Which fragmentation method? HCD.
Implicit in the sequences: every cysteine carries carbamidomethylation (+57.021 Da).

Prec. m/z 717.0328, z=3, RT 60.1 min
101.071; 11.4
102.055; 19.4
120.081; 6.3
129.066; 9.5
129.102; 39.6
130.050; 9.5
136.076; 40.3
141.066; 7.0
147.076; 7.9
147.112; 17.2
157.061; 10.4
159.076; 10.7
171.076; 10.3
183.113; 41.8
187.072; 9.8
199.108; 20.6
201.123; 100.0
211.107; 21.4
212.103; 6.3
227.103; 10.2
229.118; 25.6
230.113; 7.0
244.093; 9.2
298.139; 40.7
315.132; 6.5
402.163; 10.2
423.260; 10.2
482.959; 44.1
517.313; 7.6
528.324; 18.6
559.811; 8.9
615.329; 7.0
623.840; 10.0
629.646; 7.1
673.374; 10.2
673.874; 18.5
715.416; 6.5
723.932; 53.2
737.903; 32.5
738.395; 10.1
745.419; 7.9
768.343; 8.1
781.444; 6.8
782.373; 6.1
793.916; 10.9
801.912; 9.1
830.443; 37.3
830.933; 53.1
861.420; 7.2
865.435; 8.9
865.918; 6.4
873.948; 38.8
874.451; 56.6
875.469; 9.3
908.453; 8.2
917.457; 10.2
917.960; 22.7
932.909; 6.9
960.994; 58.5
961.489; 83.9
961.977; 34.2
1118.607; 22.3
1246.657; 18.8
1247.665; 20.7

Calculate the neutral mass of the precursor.
The neutral mass is 2148.077 Da, from (m/z − 1.00728) × 3.

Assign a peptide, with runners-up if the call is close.
EVSSSGQEVQSSAKEVTQLR
How sure: high, 99%

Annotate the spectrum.
201.12  a2
961.49  y18++ isotope
960.99  y18++
874.45  y16++ isotope
298.14  b3-H2O
873.95  y16++
830.44  y15++
737.90  y13++
229.12  b2
1118.61  y10
211.11  b2-H2O
1247.67  y11 isotope
102.06  a1
1246.66  y11
101.07  immonium Q
917.46  y17++
673.37  y12++
402.16  SGQE internal
623.84  y11++
801.91  y14++
559.81  y10++
865.44  y16-NH3++
908.45  y17-H2O++
745.42  y6
517.31  y4
615.33  y11-NH3++
315.13  GQE internal

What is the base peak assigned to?
Ion: a2. m/z: 201.123. Corresponds to the first 2 residues (EV), charge 1+, minus CO.

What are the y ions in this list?
y4, y6, y10, y11, y12, y13, y14, y15, y16, y17 and y18.